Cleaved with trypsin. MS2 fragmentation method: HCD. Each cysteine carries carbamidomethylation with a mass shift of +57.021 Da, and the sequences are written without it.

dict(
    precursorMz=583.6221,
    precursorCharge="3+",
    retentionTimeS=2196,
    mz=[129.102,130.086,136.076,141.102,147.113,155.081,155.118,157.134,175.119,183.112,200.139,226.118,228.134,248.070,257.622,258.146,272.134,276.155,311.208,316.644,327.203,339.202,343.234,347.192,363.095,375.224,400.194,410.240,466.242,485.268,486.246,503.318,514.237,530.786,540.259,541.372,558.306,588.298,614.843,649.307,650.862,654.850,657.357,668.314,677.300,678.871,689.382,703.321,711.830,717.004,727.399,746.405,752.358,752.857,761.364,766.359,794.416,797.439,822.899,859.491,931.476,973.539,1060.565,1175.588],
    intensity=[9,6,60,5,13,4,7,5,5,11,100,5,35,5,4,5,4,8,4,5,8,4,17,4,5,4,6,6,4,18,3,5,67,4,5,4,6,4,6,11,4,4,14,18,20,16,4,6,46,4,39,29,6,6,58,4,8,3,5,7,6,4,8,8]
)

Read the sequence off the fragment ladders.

For the precursor at m/z 583.6221 in charge state 3+, the neutral mass is 1747.844 Da.

y ladder as read from the C-terminus, with water plus a proton (19.018) as the base:
y1 147.113: +128.095 = K
y2 276.155: +129.042 = E
y3 375.224: +99.069 = V
y4 503.318: +128.094 = K
y 689.382: +186.064 = a gap that could be W, or A + D, or E + G
y 746.405: +57.023 = G
y 859.491: +113.086 = L/I
y 973.539: +114.048 = N
y 1060.565: +87.026 = S
y 1175.588: +115.023 = D
Subtracting the last y ion from MH+: 573.26 = an unread stretch

b series, N-terminal residue first, counted from a proton (1.007):
b2 228.134: +227.127 = a gap that could be A + R, or L/I + N, or Q + V
b3 327.203: +99.069 = V

From b 327.203, y 1175.588 and the neutral mass: 247.07 = a gap that could be C(+57.02) + S

From these steps alone: [227.127 Da]V[247.07 Da]DSNLG[186.064 Da]KVEK. L = Leu or Ile.

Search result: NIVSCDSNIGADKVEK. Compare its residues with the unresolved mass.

Gap 227.127 -> NI (227.127)
Gap 247.07 -> SC[Carbamidomethyl] (247.063)
Gap 186.064 -> AD (186.064)
The peptide's calculated mass is 1747.841 Da.

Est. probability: 99%
Matched peaks:
147.113	y1+
276.155	y2+
375.224	y3+
503.318	y4+
689.382	y6+
746.405	y7+
859.491	y8+
973.539	y9+
1060.565	y10+
530.786	y10++
1175.588	y11+
588.298	y11++
668.314	y12++
711.830	y13++
761.364	y14++
228.134	b2+
327.203	b3+
129.102	y1-H2O+
130.086	y1-NH3+
258.146	y2-H2O+
703.321	y13-NH3++
752.358	y14-H2O++
752.857	y14-NH3++
200.139	a2+
248.070	int(SC)
363.095	int(SCD)